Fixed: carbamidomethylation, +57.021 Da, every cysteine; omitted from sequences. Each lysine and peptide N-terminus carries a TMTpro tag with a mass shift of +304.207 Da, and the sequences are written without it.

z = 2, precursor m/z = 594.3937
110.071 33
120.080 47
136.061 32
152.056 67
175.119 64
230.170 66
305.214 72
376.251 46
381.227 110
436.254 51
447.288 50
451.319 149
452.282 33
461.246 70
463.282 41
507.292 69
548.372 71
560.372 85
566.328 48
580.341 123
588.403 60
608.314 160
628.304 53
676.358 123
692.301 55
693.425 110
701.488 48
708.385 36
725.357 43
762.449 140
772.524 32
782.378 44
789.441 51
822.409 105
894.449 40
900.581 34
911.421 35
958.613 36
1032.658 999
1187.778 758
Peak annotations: 175.119 is y(1) +R; 376.251 is b(1) +A; 588.403 is b(3) +LV; 701.488 is b(4) +L; 772.524 is b(5) +A; 900.581 is b(6) +Q; 1187.778 is p; 305.214 is whole tag
Plausible peptides: {"ALVLAQIR": "90%"}
Modifications: only the fixed ones
Formula: C48[13C]7H99N13[15N]2O13
Matched intensity: 26%
Residues whose order the peaks leave open: L2-V3

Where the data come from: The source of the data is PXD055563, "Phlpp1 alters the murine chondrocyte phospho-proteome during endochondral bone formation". The sample material stems from Mus musculus. Conditions of this sample: material: chondrocytes; extract: phosphopeptide enriched (Fe-NTA); fraction: 07. Protease: trypsin. Note that the instrument was Orbitrap Fusion Lumos.